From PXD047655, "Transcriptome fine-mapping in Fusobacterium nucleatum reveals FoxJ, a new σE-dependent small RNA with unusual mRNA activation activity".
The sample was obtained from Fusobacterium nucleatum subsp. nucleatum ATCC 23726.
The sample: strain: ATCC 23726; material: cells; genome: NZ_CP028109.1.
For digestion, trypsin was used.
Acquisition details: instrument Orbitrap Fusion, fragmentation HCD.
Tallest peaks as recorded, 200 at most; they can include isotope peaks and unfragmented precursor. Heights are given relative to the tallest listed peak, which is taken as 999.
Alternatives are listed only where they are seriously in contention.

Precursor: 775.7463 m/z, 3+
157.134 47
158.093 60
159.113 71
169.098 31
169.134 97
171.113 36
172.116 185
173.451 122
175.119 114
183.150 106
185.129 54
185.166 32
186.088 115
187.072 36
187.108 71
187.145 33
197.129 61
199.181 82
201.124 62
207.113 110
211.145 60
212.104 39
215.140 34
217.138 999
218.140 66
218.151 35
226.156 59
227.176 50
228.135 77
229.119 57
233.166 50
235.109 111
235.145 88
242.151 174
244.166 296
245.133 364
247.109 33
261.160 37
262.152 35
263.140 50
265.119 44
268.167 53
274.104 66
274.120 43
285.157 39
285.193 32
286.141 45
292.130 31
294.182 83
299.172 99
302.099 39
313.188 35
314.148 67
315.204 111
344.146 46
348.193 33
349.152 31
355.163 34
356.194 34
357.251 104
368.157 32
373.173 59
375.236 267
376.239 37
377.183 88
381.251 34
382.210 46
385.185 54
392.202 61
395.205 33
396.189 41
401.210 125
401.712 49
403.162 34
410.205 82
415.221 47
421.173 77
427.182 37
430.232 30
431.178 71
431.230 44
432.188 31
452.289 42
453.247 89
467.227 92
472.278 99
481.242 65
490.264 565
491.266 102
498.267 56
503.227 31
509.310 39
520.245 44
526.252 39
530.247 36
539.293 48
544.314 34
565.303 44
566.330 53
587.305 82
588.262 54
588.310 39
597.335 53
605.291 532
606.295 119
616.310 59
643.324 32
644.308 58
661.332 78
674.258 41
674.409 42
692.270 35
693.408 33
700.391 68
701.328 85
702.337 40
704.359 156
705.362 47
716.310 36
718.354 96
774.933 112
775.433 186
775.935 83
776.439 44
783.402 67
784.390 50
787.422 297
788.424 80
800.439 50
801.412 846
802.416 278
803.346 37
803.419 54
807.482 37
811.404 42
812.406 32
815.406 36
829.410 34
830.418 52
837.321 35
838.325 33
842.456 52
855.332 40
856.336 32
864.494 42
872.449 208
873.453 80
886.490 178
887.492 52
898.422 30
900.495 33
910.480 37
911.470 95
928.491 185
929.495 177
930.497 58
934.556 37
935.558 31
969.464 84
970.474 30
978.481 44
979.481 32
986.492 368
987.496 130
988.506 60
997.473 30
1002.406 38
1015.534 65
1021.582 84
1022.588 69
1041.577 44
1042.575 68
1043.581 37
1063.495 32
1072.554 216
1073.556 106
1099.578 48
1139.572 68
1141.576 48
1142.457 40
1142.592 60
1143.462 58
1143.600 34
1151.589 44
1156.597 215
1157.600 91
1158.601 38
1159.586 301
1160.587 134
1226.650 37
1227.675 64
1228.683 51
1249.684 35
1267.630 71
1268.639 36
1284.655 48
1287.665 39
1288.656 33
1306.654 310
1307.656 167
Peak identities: 801.41 [y7]; 490.26 [y4]; 605.29 [y5]; 986.49 [y9]; 802.42 [y7 isotope]; 375.24 [y3]; 1156.60 [y11]; 872.45 [y8]; 928.49 [b10]; 929.50 [b10 isotope]; 242.15 [b3]; 704.36 [y6]; 987.50 [y9 isotope]; 401.21 [y7++]; 606.30 [y5 isotope]; 186.09 [int(AN)]; 175.12 [y1]; 235.11 [int(AY)]; 207.11 [int(AY-CO)]; 183.15 [int(PI-CO)]; 491.27 [y4 isotope]; 299.17 [int(IQG)]; 169.13 [int(PV-CO)]; 718.35 [b8]; 911.47 [b10-NH3]; 1157.60 [y11 isotope]; 701.33 [b8-NH3]; 969.46 [y9-NH3]; 199.18 [int(II-CO)]; 410.21 [b5-NH3]; 873.45 [y8 isotope]; 661.33 [b7]; 228.14 [int(LN)]; 431.18 [int(N(+0.98)DLS)]; 1267.63 [y12-NH3]; 1139.57 [y11-NH3]; 783.40 [y7-H2O]; 314.15 [int(AGAN)]; 481.24 [b6-NH3]; 201.12 [int(LS)]; 197.13 [int(PV)]; 392.20 [y7-H2O++]; 158.09 [y1-NH3]; 988.51 [y9 2nd isotope]; 211.15 [int(PI)]; 930.50 [b10 2nd isotope]; 644.31 [b7-NH3]; 229.12 [int(DL)]; 498.27 [b6]; 185.13 [b2]; 588.26 [y5-NH3]; 803.42 [y7 2nd isotope]; 268.17 [int(GPI)]; 784.39 [y7-NH3]; 227.18 [int(II)]; 401.71 [y7++ isotope]; 1099.58 [y10]; 1284.66 [y12]; 157.13 [a2]; 705.36 [y6 isotope]; 344.15 [int(N(+0.98)DL)]; 382.21 [int(NAPV)]; 431.23 [int(YGPI)]; 1041.58 [b11]; 452.29 [int(PIIQ)]; 702.34 [b8-NH3 isotope]; 285.16 [int(GLN)]; 509.31 [int(PIIQG)]; 1158.60 [y11 2nd isotope]; 376.24 [y3 isotope]; 1226.65 [b13]; 427.18 [int(PVN(+0.98)D)]; 910.48 [b10-H2O]; 171.11 [int(GL)]; 815.41 [b9]; 1268.64 [y12-NH3 isotope]; 262.15 [y2]; 313.19 [b4]; 381.25 [int(GPII)]; 356.19 [int(GLNA)]; 900.50 [a10]; 285.19 [a4]; 643.32 [b7-H2O]; 349.15 [int(NAY)]; 169.10 [int(AP)]; 292.13 [int(AYG)]; 970.47 [y9-NH3 isotope]
First choice: LAGANAYGPIIQGLNAPVN(+0.98)DLSR, near certain
Modified residues: deamidation on N19
Chemical formula: C102H165N29O33
Calculated mass: 2324.2125 Da
Mass error: +2.0 ppm
Share of listed intensity explained: 49%
Backbone bonds with an ion: 20 of 22
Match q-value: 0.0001
Protein: Phosphate acetyltransferase (pta, D5RD20)
Location: 290-312
Taxon: Fusobacterium nucleatum
Residues whose order the peaks leave open: L1-A2, N5-A6